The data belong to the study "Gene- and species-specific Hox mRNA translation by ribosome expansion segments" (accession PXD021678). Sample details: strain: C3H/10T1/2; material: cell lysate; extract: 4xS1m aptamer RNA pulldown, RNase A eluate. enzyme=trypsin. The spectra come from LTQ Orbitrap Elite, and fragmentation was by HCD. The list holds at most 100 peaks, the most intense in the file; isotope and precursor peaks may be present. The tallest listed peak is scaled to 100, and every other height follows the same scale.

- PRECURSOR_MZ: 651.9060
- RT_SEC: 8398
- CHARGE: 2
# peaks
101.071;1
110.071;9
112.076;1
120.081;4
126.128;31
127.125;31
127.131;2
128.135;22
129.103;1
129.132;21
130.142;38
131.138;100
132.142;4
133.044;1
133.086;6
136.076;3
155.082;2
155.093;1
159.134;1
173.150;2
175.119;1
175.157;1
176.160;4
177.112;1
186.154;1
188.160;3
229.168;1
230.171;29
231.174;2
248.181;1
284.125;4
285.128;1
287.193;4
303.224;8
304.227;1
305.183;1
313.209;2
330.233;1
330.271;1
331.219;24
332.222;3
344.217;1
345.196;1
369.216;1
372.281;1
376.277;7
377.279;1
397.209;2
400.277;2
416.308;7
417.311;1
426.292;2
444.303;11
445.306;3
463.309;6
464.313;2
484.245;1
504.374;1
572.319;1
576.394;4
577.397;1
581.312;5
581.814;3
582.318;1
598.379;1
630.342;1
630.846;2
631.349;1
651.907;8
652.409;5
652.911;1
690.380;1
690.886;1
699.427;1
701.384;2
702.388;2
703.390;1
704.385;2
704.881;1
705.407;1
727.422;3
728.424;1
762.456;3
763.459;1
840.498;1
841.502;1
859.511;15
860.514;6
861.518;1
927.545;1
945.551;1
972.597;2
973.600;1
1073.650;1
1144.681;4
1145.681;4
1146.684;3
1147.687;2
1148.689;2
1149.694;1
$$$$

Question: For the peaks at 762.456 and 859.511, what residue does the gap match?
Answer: The gap comes to 97.055. The residue that fits is proline (P), residue mass 97.053.

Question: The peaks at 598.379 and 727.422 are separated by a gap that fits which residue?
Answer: A difference of 129.043 is observed; it matches glutamate (E), residue mass 129.043.

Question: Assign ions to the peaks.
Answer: 376.277: y1 +K[TMT6plex], 463.309: y2 +S, 576.394: y3 +L, 762.456: y5 +GE, 859.511: y6 +P, 972.597: y7 +L, 331.219: b1 +[TMT6plex]-T, 444.303: b2 +L, 598.379: b4 +PG, 727.422: b5 +E, 840.498: b6 +L, 927.545: b7 +S, 344.217: y4-H2O^2, 841.502: y6-H2O, 426.292: b2-H2O, 303.224: a1, 416.308: a2, 699.427: a5, 651.907: precursor^2, 155.082: internal PG, 284.125: internal PGE, 397.209: internal LPGE, 230.171: cleaved tag, 126.128: reporter, 127.125: reporter, 127.131: reporter, 128.135: reporter, 129.132: reporter, 130.142: reporter, 131.138: reporter, 132.142: reporter+i, 231.174: cleaved tag+i, 285.128: internal PGE+i, 304.227: a1+i, 332.222: b1+i, 377.279: y1+i, 417.311: a2+i, 445.306: b2+i, 464.313: y2+i, 577.397: y3+i, 652.409: precursor^2+i, 652.911: precursor^2+2i, 728.424: b5+i, 763.459: y5+i, 860.514: y6+i, 861.518: y6+2i, 973.600: y7+i

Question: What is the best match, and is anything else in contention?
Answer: [TMT6plex]-TLPGELSK[TMT6plex]
P(correct): 99%

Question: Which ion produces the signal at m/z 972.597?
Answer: m/z 972.597 represents y7, namely the last 7 residues (LPGELSK), charge 1+.

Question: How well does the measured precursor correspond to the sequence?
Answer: m/z (calc) = 651.9053; error = +1.1 ppm.